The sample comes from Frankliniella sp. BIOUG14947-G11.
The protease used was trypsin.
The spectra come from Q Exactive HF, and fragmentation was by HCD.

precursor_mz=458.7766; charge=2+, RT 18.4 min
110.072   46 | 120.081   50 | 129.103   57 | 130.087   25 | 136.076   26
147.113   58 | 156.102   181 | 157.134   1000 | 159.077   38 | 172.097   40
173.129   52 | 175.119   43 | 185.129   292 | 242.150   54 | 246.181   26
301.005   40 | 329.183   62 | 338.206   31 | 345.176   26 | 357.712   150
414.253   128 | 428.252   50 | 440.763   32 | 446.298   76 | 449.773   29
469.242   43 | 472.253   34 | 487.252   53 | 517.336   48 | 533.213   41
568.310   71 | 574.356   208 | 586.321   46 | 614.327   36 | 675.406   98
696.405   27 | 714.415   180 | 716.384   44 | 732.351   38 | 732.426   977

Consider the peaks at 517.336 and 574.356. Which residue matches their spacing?
A residue mass of 57.021, that of glycine (G), matches the observed gap of 57.020.

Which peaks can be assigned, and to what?
147.11 (y1 +K), 246.18 (y2 +V), 446.30 (y3 +K(+72.02)), 517.34 (y4 +A), 574.36 (y5 +G), 675.41 (y6 +T), 338.21 (y6^2+), 732.43 (y7 +G), 185.13 (b2 +AL), 242.15 (b3 +G), 129.10 (y1-18), 130.09 (y1-17), 714.42 (y7-18), 357.71 (y7-18^2+), 414.25 (y8-18^2+), 157.13 (a2), 449.77 (p-18^2+), 159.08 (int GT), 329.18 (int GAK(+72.02)), 428.25 (int GAK(+72.02)V)

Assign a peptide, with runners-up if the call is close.
ALGTGAK(+72.02)VK
Probability: 90%